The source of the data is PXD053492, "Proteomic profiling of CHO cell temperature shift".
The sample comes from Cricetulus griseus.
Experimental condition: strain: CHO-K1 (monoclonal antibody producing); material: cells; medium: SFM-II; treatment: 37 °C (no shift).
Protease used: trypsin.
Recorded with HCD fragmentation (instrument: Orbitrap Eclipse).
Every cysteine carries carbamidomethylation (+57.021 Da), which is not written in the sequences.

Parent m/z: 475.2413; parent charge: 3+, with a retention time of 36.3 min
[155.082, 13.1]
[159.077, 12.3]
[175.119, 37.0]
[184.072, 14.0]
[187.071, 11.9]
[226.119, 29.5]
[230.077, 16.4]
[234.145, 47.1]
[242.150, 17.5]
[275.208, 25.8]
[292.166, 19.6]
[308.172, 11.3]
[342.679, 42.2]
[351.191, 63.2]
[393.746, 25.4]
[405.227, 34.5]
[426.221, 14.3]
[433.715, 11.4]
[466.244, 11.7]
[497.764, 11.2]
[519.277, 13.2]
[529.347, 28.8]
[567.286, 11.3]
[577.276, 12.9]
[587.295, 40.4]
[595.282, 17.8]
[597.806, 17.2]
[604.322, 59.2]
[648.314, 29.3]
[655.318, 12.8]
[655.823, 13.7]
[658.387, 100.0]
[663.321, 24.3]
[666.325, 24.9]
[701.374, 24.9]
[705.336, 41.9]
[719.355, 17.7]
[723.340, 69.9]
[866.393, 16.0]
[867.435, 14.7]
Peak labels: 175.12 y1 +R; 405.23 y3 +MV; 604.32 y5 +QA; 701.37 y6 +P; 351.19 y6^2; 655.82 y13^2; 308.17 b3 +LGH; 466.24 b5 +TG; 595.28 b6 +E; 666.33 b7 +A; 723.34 b8 +G; 587.30 y5-NH3; 342.68 y6-NH3^2; 577.28 b6-H2O; 648.31 b7-H2O; 705.34 b8-H2O; 567.29 a6; 155.08 GP internal; 159.08 TG internal; 187.07 GE internal; 226.12 PQ internal
Possible identities:
1) LGHTGEAGPQAMVR | confident, 99%
Modifications: none
Calculated monoisotopic mass: 1422.7038 Da
Precursor mass error: -1.2 ppm
Order not shown by the fragments: G2-H3, T4-G5, Q10-A11, M12-V13